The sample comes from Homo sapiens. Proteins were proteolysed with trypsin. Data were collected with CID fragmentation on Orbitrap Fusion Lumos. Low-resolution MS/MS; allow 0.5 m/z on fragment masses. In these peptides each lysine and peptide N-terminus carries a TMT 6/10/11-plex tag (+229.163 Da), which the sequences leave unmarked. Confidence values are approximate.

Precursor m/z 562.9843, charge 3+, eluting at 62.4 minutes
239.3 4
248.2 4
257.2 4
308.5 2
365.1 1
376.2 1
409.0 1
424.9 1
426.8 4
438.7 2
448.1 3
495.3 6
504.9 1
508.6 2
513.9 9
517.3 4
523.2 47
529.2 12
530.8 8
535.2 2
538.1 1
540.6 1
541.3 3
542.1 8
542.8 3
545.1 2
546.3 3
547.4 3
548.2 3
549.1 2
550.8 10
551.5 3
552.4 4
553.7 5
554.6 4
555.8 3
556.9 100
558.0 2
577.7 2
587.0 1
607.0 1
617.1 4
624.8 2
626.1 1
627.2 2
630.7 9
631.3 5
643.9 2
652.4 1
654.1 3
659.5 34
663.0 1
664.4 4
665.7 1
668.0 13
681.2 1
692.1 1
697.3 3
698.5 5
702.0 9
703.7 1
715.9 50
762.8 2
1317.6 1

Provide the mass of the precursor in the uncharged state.
The expression (m/z − 1.00728) × 3 evaluates to 1685.931 Da.

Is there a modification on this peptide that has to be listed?
Modifications to report: none.

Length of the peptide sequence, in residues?
It has 13 residues.

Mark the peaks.
| m/z | ion |
|---|---|
| 257.2 | y2 +HT |
| 627.2 | y6 |
| 698.5 | y7 +A |
| 495.3 | b6++ |
| 530.8 | b7++ +A |
| 630.7 | b9++ +AE |
| 659.5 | b10++ +G |
| 715.9 | b11++ +I |
| 523.2 | b12+++ +H |
| 239.3 | y2-H2O |
| 556.9 | parent-H2O+++ |

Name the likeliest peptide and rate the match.
RTELFIAAEGIHT
Estimated confidence: 99%
Next best: none close

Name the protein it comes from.
Large ribosomal subunit protein uL2 (RPL8, P62917), residues 72 to 84.

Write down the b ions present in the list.
b6, b7, b9, b10, b11 and b12.

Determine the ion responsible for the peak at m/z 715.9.
m/z 715.9 is assigned as b11++, that is, the first 11 residues (RTELFIAAEGI), charge 2+.

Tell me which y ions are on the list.
y2, y6 and y7.